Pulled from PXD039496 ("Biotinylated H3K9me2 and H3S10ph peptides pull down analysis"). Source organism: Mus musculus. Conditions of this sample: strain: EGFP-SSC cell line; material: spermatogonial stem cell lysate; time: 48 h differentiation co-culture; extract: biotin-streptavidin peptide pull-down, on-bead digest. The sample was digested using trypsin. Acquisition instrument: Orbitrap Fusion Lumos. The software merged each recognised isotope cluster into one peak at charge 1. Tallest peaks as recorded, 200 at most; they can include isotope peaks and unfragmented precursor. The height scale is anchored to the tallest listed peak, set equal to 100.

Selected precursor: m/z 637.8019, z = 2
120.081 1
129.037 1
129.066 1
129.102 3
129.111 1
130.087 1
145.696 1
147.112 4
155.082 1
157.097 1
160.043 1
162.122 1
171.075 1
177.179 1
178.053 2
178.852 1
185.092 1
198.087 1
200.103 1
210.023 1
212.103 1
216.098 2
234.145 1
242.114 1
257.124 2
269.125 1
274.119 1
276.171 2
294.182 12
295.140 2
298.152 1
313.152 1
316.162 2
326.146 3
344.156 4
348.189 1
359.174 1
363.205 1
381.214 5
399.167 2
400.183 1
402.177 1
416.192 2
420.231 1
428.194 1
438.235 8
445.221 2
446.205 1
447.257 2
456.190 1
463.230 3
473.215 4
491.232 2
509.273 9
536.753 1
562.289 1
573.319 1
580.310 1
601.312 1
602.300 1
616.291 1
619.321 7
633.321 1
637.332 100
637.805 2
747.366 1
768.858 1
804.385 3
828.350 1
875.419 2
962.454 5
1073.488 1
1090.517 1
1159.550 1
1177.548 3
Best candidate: PSQSAGNADVNSK
Match confidence: 0.99
PTMs: none
Elemental formula: C50H83N17O22
Calculated mass: 1273.5899 Da
Error: -0.5 ppm
Explained intensity: 21%
Cleavages seen: 12 of 12
Protein: 28S rRNA (cytosine-C(5))-methyltransferase (Nop2, Q922K7)
Protein positions: 659-671
Precursor neutral mass: 1273.589 Da
Order not fixed by the main ion series: none
What each peak is: 129.102 (y1-H2O) | 130.087 (y1-NH3) | 147.112 (y1) | 157.097 (a2) | 185.092 (b2) | 198.087 (internal SAG-H2O) | 216.098 (internal SAG) | 234.145 (y2) | 295.140 (b3-H2O) | 313.152 (b3) | 344.156 (internal QSAG) | 348.189 (y3) | 400.183 (b4) | 447.257 (y4) | 473.215 (y10-NH3++) | 536.753 (y11-H2O++) | 562.289 (y5) | 616.291 (y6-NH3) | 633.321 (y6) | 637.805 (prec++) | 747.366 (y7) | 804.385 (y8) | 828.350 (b9) | 875.419 (y9) | 962.454 (y10) | 1073.488 (y11-NH3) | 1090.517 (y11) | 1159.550 (y12-H2O) | 1177.548 (y12)